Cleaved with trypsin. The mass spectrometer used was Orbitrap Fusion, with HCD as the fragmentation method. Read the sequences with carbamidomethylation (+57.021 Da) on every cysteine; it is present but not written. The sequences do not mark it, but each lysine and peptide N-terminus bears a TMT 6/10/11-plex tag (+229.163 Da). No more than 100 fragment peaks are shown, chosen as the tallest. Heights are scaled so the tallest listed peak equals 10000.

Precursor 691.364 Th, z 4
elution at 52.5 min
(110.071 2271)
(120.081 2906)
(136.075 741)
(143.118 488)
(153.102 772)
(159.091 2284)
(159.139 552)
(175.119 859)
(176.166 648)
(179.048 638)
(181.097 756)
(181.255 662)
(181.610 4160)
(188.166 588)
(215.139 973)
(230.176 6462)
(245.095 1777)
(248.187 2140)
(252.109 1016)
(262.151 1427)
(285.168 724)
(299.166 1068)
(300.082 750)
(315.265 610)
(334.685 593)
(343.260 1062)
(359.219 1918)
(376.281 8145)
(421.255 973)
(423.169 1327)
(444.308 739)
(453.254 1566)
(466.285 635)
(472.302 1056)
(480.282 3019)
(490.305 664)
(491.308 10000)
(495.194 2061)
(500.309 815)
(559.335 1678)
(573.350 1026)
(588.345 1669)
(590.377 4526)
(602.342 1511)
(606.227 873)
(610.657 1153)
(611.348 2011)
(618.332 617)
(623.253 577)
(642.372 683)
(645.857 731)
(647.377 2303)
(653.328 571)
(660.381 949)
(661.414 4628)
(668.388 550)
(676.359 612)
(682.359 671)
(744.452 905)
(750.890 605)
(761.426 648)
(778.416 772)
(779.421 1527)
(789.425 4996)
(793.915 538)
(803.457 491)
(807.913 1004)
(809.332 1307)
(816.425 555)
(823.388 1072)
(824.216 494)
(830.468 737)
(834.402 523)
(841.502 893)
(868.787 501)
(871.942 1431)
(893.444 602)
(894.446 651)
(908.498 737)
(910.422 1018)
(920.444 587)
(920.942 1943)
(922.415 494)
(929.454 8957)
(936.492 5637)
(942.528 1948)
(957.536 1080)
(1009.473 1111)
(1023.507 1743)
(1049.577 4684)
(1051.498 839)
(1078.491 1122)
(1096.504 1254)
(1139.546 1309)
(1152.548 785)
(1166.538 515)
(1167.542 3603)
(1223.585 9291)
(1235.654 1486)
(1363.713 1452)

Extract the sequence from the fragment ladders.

The precursor m/z of 691.364 at charge 4+ translates to a neutral mass of 2761.427 Da.

From a start of water plus a proton (19.018), the y ions read from the C-terminal end:
y1 376.281: +357.263 = K(+229.16)
y2 491.308: +115.027 = D
y3 590.377: +99.069 = V
y4 661.414: +71.037 = A
Delta (MH+ - last y): 2101.02 = an unresolved gap

The b series goes from the N-terminus, and its starting value is a proton (1.007):
b1 343.260: +342.253 = L/I with the terminal +229.16
b2 444.308: +101.048 = T
b3 573.350: +129.042 = E
b4 660.381: +87.031 = S
b5 789.425: +129.044 = E
b6 936.492: +147.067 = F
b7 1049.577: +113.085 = L/I
b8 1235.654: +186.077 = W
b9 1363.713: +128.059 = Q

Given the precursor mass, the b ion at 1363.713 and the y ion at 661.414 break bonds that are 738.31 apart: an unresolved gap

Putting the steps together: LTESEFLWQ[738.31]AVDK. This is not a full sequence. Mass does not tell L from I, so L stands for either.

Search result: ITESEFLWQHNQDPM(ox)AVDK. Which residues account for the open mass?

The gap of 738.31 is HNQDPM(ox), calculated 738.276.
Calculated mass 2761.379 Da; observed 2761.427 Da.

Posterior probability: 0.90
Assignments:
m/z 376.281: y1
m/z 491.308: y2
m/z 590.377: y3
m/z 661.414: y4
m/z 453.254: y6²⁺
m/z 343.260: b1
m/z 444.308: b2
m/z 573.350: b3
m/z 660.381: b4
m/z 789.425: b5
m/z 936.492: b6
m/z 1049.577: b7
m/z 1235.654: b8
m/z 1363.713: b9
m/z 750.890: b10²⁺
m/z 807.913: b11²⁺
m/z 871.942: b12²⁺
m/z 929.454: b13²⁺
m/z 1051.498: b15²⁺
m/z 744.452: y5-CH4SO
m/z 841.502: y6-CH4SO
m/z 421.255: y6-CH4SO²⁺
m/z 642.372: b4-H2O
m/z 920.444: b13-H2O²⁺
m/z 920.942: b13-NH3²⁺
m/z 1078.491: b16-NH3²⁺
m/z 315.265: a1
m/z 761.426: a5
m/z 908.498: a6
m/z 245.095: int(PM(ox))
m/z 252.109: int(HN)
m/z 495.194: int(HNQD)
m/z 110.071: H immonium
m/z 120.081: F immonium
m/z 159.091: W immonium